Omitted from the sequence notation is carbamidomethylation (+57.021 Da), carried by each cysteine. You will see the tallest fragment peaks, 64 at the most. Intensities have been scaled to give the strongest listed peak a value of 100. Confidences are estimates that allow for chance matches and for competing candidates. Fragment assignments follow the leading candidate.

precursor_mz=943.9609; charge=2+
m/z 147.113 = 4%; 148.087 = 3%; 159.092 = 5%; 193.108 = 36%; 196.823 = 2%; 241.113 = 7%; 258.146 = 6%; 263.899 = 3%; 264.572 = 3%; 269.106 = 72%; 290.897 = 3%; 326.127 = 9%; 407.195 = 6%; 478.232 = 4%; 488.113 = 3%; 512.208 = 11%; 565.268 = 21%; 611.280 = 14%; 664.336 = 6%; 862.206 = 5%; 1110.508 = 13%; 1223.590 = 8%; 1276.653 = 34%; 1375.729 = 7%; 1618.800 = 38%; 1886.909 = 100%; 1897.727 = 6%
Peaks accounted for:
147.11,y1
407.20,y3
478.23,y4
565.27,y5
664.34,y6
1276.65,y12
1375.73,y13
1618.80,y15
269.11,b2
326.13,b3
512.21,b4
611.28,b5
1110.51,b10
1223.59,b11
258.15,y2-H2O
241.11,a2
1886.91,precursor
159.09,Imm-W
Plausible peptides:
1) HMGWVEAADLIVSAMEK: 0.99
Mods: none | Theoretical neutral mass: 1885.9066 Da | Error: +0.3 ppm | Backbone bonds with an ion: 10 of 16 | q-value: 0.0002 | Observed mass: 1885.907 Da

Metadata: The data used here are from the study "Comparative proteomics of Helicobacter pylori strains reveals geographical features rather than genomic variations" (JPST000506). Experimental condition: organism: Helicobacter pylori. Proteolysis: trypsin.